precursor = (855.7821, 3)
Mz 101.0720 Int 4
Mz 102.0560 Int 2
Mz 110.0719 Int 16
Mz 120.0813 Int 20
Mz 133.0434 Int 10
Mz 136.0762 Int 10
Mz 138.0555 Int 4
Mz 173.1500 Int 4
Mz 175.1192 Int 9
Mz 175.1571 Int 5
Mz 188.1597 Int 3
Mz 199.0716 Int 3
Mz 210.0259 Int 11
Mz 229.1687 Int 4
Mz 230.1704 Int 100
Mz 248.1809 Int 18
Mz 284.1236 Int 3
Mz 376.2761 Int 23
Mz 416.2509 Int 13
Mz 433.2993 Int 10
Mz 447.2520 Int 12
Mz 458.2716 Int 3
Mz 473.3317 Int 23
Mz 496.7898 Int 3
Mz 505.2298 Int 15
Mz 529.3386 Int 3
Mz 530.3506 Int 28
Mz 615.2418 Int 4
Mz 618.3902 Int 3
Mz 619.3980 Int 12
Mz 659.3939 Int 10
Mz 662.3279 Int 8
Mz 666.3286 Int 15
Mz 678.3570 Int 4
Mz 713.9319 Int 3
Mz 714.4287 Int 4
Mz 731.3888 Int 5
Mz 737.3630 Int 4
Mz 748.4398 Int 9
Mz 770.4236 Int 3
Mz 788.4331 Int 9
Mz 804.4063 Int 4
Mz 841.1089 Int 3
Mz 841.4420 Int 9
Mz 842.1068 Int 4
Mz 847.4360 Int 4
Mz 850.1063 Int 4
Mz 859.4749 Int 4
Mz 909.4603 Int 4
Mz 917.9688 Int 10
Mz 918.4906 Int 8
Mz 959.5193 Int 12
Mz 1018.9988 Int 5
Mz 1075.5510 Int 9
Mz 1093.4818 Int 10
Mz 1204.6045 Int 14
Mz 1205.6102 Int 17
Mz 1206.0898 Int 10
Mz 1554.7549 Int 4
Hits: {"(tmt)-WLSDTFTC(cam)NVAHRPSSTK(tmt)": 0.90}
Explained intensity: 40% | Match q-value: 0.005 | Protein match: IgG constant region (A0A291NHE9) | Neutral mass: 2564.324 Da | Order not shown by the fragments: S3-D4, T5-R13, P14-T17
Peak labels:
* 110.0719 = Imm-H
* 120.0813 = Imm-F
* 133.0434 = Imm-C(cam)
* 230.1704 = whole tag
* 376.2761 = y1
* 416.2509 = b1
* 529.3386 = b2
* 731.3888 = b4
* 748.4398 = y5
* 850.1063 = prec-NH3+++
* 909.4603 = b13++
* 917.9688 = y14++
* 1018.9988 = y16++
* 1075.5510 = y17++

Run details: The analysed material came from Felis catus. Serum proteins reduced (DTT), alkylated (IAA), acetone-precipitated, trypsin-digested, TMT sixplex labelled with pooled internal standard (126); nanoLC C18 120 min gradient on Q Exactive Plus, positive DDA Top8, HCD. Sample details: material: serum. enzyme=trypsin.